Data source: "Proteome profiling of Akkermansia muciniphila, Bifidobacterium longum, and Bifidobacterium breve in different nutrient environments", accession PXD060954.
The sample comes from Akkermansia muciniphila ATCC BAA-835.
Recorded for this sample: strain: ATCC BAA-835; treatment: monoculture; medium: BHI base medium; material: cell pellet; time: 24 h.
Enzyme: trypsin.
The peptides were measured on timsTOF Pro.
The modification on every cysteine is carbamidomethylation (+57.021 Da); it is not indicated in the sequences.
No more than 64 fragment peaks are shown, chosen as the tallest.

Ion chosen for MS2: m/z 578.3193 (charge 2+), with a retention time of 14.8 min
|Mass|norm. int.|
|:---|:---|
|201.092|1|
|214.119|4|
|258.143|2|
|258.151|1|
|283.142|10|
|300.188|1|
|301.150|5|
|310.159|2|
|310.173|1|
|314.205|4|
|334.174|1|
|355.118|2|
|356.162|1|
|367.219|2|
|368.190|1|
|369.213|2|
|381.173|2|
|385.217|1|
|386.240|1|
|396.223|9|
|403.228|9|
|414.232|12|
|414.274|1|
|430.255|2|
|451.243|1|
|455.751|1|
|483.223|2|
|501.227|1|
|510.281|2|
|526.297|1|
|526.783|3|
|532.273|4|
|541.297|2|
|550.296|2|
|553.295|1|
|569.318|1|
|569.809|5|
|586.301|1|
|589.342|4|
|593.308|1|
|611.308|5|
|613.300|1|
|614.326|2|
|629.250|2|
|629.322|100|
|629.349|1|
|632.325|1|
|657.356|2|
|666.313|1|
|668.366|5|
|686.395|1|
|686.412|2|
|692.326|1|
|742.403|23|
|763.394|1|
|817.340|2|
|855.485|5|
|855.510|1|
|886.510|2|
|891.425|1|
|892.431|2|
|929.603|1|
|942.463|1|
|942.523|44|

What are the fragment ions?
403.23 [y4+], 532.27 [y5+], 629.32 [y6+], 742.40 [y7+], 855.49 [y8+], 942.52 [y9+], 214.12 [b2+], 301.15 [b3+], 414.23 [b4+], 258.14 [y2-NH3+], 385.22 [y4-H2O+], 611.31 [y6-H2O+], 283.14 [b3-H2O+], 396.22 [b4-H2O+], 386.24 [a4+], 569.32 [p-H2O++], 569.81 [p-NH3++], 300.19 [internal VSL], 314.21 [internal SLI]

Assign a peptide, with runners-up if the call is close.
NVSLIPEGAQK
Est. probability: 0.99

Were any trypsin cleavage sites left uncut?
None.

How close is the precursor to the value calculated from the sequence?
Calculated m/z 578.3220 implies an error of -4.7 ppm.

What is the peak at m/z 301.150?
m/z 301.150 is b3+: the first 3 residues (NVS), charge 1+.